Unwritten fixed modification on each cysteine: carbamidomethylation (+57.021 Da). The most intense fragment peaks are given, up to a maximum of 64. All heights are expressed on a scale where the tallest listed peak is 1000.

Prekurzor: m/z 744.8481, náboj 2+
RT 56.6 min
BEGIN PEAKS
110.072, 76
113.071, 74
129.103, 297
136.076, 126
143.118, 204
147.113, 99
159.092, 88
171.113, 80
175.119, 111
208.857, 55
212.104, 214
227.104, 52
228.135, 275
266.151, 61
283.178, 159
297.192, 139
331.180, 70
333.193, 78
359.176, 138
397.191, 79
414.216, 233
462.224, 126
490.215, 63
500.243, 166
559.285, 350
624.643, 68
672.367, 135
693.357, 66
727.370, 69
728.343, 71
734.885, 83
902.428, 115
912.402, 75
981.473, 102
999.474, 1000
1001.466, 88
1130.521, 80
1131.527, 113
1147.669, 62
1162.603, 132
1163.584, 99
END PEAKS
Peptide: GIGMMPN[Deamidated]DIPEWK
Match confidence: 98%
Could also be: none in contention
Modified residues: deamidation on N7
Elemental formula: C66H101N15O20S2
Calculated monoisotopic mass: 1487.6789 Da
Precursor mass error: +1.9 ppm
Bond coverage: 9 of 12
Organism: Homo sapiens
Neutral mass: 1487.682 Da
Annotation: 147.113 -> y1 +K, 333.193 -> y2 +W, 559.285 -> y4 +PE, 672.367 -> y5 +I, 902.428 -> y7 +N[Deamidated]D, 999.474 -> y8 +P, 500.243 -> y8++, 1130.521 -> y9 +M, 171.113 -> b2 +GI, 228.135 -> b3 +G, 359.176 -> b4 +M, 490.215 -> b5 +M, 129.103 -> y1-H2O, 981.473 -> y8-H2O, 912.402 -> b9-H2O, 143.118 -> a2, 331.180 -> a4, 462.224 -> a5, 227.104 -> int(PE), 159.092 -> Imm-W

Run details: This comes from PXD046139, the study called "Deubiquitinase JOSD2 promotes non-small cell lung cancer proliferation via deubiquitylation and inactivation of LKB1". Sample organism: Homo sapiens. Sample details: material: cell lysate affinity pull-down. Proteins were cut into peptides with trypsin. Peptides were fragmented with HCD and the spectra were recorded on Q Exactive Plus.